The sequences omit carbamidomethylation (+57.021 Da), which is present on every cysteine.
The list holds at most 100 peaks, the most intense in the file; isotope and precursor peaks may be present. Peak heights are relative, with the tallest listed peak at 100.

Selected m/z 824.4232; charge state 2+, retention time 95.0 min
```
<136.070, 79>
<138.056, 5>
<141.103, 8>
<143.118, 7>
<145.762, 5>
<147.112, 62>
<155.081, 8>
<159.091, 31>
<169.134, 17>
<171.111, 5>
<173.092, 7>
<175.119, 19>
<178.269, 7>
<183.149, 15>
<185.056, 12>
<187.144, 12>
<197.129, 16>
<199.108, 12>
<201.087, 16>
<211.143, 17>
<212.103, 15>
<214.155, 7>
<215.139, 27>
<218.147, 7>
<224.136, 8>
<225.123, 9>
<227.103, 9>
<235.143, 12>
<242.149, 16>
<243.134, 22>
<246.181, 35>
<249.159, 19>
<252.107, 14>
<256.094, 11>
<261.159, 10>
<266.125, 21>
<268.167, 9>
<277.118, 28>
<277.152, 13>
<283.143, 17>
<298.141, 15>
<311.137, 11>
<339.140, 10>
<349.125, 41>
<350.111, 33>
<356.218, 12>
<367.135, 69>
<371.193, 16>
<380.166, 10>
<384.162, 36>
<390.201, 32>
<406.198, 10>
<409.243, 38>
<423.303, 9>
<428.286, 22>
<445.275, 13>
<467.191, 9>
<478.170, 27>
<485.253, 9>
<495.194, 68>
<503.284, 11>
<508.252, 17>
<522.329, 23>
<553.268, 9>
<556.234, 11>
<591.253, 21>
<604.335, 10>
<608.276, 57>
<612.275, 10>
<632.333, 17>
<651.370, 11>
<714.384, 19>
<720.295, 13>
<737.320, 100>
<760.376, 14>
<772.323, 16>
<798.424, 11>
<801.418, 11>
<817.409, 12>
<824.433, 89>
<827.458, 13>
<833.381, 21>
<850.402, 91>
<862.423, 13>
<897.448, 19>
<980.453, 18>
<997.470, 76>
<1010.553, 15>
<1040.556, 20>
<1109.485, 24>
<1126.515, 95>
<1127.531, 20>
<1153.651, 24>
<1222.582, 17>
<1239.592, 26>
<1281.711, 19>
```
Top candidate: DNHQLELFELYVK
Probability: 99%
Formula: C76H114N18O23
Monoisotopic mass: 1646.8304 Da
Mass error: +0.9 ppm
Residues the ladder does not order: D1-H3
Fragment ions:
147.112	y1
214.155	internal QL-CO
215.139	internal LE-CO
225.123	internal LE-H2O
242.149	internal QL
243.134	internal LE
246.181	y2
249.159	internal LY-CO
252.107	internal NH
261.159	internal LF
266.125	internal HQ
277.118	internal FE
277.152	internal LY
339.140	a3
349.125	b3-H2O
350.111	b3-NH3
356.218	internal LEL
367.135	b3
371.193	internal QLE
380.166	internal NHQ
390.201	internal ELF
406.198	internal ELY
409.243	y3
478.170	b4-NH3
495.194	b4
503.284	internal LELF
508.252	internal HQLE
522.329	y4
553.268	internal FELY
591.253	b5-NH3
608.276	b5
651.370	y5
720.295	b6-NH3
737.320	b6
833.381	b7-NH3
850.402	b7
980.453	b8-NH3
997.470	b8
1040.556	y8
1109.485	b9-NH3
1126.515	b9
1153.651	y9
1222.582	b10-NH3
1239.592	b10
1281.711	y10

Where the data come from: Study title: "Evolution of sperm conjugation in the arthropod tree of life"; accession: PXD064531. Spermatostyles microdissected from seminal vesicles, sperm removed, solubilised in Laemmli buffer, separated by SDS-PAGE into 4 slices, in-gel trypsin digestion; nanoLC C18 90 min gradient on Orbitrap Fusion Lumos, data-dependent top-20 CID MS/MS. The protease here was trypsin. Instrument for these spectra: Orbitrap Fusion Lumos.